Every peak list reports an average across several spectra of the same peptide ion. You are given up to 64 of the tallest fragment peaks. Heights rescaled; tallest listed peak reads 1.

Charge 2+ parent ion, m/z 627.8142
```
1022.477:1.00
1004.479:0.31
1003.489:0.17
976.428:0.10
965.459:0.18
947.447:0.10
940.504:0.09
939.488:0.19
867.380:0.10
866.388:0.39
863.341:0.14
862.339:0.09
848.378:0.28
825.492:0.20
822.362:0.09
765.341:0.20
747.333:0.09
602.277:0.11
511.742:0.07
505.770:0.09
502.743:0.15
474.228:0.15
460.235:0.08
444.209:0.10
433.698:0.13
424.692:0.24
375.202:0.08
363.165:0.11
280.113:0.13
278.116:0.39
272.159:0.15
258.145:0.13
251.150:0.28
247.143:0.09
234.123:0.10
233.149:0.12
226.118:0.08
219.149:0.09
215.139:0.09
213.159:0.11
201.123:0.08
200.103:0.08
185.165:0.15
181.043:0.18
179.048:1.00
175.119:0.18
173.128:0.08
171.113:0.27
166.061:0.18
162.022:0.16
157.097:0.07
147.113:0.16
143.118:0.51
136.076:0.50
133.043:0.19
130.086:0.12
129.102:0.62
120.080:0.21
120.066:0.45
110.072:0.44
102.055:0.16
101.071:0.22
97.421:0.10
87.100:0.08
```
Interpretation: KEADGTYTVGIT
Assignment confidence: near certain, 99%
Chemical formula: C54H87N13O21; Explained intensity: 36%; Cleavages seen: 8 of 11; Source protein: Glycine cleavage system H protein (gcvH, P0A6T9)
Annotated peaks:
mz,ion
1022.477,b10
136.076,Imm-Y
120.066,y1
866.388,b8
848.378,b8-H2O
424.692,b8-H2O(2+)
765.341,b7
965.459,b9
102.055,y1-H2O
474.228,b9-H2O(2+)
272.159,y3-H2O
258.145,b2
433.698,b8(2+)
233.149,y2
602.277,b6
867.380,b8 isotope
444.209,b4
947.447,b9-H2O
747.333,b7-H2O
215.139,y2-H2O
511.742,b10(2+)

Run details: This one is from Escherichia coli. Tandem mass spectra were obtained by HCD.